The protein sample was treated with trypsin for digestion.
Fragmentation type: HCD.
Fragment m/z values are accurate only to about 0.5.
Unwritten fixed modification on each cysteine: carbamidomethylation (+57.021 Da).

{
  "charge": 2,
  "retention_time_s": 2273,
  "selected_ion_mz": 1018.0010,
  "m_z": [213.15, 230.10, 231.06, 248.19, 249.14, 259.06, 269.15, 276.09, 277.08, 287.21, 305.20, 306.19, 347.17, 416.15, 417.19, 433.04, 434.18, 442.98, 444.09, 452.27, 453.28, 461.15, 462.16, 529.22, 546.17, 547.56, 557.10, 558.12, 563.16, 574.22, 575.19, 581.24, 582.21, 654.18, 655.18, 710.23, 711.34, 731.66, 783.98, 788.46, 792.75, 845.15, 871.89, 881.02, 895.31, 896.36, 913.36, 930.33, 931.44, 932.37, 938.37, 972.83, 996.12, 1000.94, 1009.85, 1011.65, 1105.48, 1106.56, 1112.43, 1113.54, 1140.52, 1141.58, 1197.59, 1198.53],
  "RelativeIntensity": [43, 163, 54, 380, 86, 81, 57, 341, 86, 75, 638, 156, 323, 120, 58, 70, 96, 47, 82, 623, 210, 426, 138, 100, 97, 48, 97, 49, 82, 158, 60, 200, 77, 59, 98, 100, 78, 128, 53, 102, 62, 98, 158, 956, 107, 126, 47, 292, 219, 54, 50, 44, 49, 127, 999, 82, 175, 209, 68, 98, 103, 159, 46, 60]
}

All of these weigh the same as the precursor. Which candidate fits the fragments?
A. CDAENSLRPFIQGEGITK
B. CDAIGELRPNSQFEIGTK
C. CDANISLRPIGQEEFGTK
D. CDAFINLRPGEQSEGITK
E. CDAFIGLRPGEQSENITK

CDANISLRPIGQEEFGTK, candidate C. Ion matches (b and y): 6 for A, 8 for B, 18 for C, 6 for D and 5 for E.

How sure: firm, 99%
Fragment assignments: y2-H2O 230.10 | y2 248.19 | b2-NH3 259.06 | b2 276.09 | y3-H2O 287.21 | y3 305.20 | b3 347.17 | a4 433.04 | y4-H2O 434.18 | b4-NH3 444.09 | y4 452.27 | y4 M+1 453.28 | b4 461.15 | b4 M+1 462.16 | a5 546.17 | b5-NH3 557.10 | b5 574.22 | b5 M+1 575.19 | y5 581.24 | y5 M+1 582.21 | y6 710.23 | y13^2 731.66 | y15^2 845.15 | y8 895.31 | b8-NH3 913.36 | b8 930.33 | b8 M+1 931.44 | parent-NH3^2 1009.85 | y10 1105.48 | b10 1140.52 | b11 1197.59